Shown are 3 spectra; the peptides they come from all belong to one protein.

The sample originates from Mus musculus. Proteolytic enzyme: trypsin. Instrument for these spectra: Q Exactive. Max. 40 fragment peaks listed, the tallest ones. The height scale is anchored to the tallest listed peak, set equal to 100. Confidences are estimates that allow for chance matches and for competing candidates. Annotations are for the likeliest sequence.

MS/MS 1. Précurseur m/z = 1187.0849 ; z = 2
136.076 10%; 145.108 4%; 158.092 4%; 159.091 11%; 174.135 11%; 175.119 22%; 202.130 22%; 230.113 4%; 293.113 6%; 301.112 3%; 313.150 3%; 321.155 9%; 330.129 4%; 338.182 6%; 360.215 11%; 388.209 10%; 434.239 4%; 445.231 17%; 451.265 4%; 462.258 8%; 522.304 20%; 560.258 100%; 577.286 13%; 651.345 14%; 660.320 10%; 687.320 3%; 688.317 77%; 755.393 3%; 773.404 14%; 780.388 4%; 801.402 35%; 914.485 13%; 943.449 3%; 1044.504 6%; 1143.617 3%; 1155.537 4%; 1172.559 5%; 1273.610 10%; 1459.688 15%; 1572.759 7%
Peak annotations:
175.119,y1 +R
338.182,y2 +Y
451.265,y3 +L
522.304,y4 +A
651.345,y5 +E
780.388,y6 +E
943.449,y7 +Y
1044.504,y8 +T
1172.559,y9 +Q
1273.610,y10 +T
1459.688,y11 +W
1572.759,y12 +I
202.130,b1 +[iTRAQ4plex]-G
388.209,b2 +W
445.231,b3 +G
560.258,b4 +D
688.317,b5 +Q
801.402,b6 +L
914.485,b7 +I
158.092,y1-NH3
321.155,y2-NH3
434.239,y3-NH3
1155.537,y9-NH3
174.135,a1
360.215,a2
660.320,a5
773.404,a6
230.113,internal TQ
293.113,internal YE
301.112,internal GDQ
330.129,internal EEA
136.076,imm. Y
159.091,imm. W
145.108,intact tag
Best candidate: [iTRAQ4plex]-GWGDQLIWTQTYEEALYR [99%]

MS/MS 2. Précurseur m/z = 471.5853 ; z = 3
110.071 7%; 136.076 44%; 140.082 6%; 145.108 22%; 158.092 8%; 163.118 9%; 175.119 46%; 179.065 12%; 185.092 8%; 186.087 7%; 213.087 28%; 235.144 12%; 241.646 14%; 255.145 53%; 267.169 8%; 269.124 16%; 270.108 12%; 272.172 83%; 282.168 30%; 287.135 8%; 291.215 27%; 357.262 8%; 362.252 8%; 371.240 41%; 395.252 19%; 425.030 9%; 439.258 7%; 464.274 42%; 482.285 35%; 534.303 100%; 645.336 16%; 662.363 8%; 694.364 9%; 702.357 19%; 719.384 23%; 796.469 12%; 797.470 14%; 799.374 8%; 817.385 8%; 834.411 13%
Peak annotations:
175.119,y1 +R
272.172,y2 +P
371.240,y3 +V
534.303,y4 +Y
662.363,y5 +Q
719.384,y6 +G
834.411,y7 +D
282.168,b1 +[iTRAQ4plex]-H
395.252,b2 +L
482.285,b3 +S
241.646,b3 2+
694.364,b5 +PD
158.092,y1-NH3
255.145,y2-NH3
645.336,y5-NH3
702.357,y6-NH3
817.385,y7-NH3
464.274,b3-H2O
185.092,internal SP
186.087,internal GQ
213.087,internal PD
270.108,internal PDG
110.071,imm. H
136.076,imm. Y
145.108,intact tag
Best candidate: [iTRAQ4plex]-HLSPDGQYVPR [99%]

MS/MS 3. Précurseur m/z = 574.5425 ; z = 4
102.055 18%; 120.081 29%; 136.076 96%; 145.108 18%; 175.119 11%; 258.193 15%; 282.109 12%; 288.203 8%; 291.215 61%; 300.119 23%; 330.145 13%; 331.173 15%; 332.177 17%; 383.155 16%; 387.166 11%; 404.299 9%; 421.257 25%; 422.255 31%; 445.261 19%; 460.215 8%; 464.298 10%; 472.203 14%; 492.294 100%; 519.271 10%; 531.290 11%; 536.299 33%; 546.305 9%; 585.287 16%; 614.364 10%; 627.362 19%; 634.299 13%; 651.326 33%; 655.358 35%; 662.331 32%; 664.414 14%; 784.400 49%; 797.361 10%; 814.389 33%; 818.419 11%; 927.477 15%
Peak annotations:
291.215,y1 +K[iTRAQ4plex]
422.255,y2 +M
536.299,y3 +N
651.326,y4 +D
814.389,y5 +Y
927.477,y6 +L
258.193,b1 +[iTRAQ4plex]-L
421.257,b2 +Y
492.294,b3 +A
655.358,b4 +Y
784.400,b5 +E
519.271,y3-NH3
634.299,y4-NH3
797.361,y5-NH3
464.298,a3
627.362,a4
282.109,internal PSD-H2O
300.119,internal PSD
472.203,internal PSDTA
585.287,internal PSDTAL
102.055,imm. E
136.076,imm. Y
145.108,intact tag
Best candidate: [iTRAQ4plex]-LYAYEPSDTALLYDNMK[iTRAQ4plex] [99%]

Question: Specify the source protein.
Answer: Anterior gradient protein 2 homolog (Agr2, O88312).

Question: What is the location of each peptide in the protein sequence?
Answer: GWGDQLIWTQTYEEALYR (47-64), HLSPDGQYVPR (117-127), LYAYEPSDTALLYDNMK (149-165).

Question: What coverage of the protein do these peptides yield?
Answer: The coverage comes to 46 of 175 residues, or 26%.